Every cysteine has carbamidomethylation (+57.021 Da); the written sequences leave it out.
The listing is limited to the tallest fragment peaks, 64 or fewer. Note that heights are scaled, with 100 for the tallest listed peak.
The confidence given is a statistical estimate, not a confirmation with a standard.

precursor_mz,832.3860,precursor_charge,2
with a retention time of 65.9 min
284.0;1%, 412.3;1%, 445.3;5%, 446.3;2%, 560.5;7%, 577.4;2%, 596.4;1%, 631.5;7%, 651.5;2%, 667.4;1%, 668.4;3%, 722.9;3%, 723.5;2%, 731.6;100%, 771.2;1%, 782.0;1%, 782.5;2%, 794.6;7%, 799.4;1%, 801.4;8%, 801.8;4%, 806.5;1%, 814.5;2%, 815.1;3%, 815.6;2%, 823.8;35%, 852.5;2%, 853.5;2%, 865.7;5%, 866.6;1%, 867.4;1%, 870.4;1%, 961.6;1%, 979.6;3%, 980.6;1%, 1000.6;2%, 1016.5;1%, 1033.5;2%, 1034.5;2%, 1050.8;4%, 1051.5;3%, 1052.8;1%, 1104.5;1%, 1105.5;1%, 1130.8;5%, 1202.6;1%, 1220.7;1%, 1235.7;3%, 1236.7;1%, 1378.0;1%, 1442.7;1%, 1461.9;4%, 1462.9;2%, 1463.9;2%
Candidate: TTPEGQANAYADLQGK
Probability correct: 0.99
Other contenders: none in contention
Modified residues: none
Formula: C70H110N20O27
Calculated monoisotopic mass: 1662.7849 Da
Error: -16.5 ppm
Bonds covered: 9 of 15
Precursor neutral mass: 1662.757 Da
Stretches of unproven order: P3-E4, G5-Q6, L13-K16
Assignments:
- y4, 445.3
- y5, 560.5
- y6, 631.5
- y7, 794.6
- y8, 865.7
- y9, 979.6
- y10, 1050.8
- y12, 1235.7
- y14, 1461.9
- y14++, 731.6
- b7-NH3, 668.4
- precursor-H2O++, 823.8
- y4 M+1, 446.3
- y8 M+1, 866.6
- y9 M+1, 980.6
- y12 M+1, 1236.7
- y14 M+1, 1462.9

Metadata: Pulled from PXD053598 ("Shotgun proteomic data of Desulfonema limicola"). Taxonomy: Desulfonema limicola str. Jadebusen. Recorded for this sample: strain: Jadebusen; material: cells; extract: whole-cell urea/thiourea lysate, tryptic in-solution digest (shotgun). For digestion, trypsin was used. The instrument in this experiment was Bruker Daltonics amaZon series. Fragment tolerance: 0.5 m/z.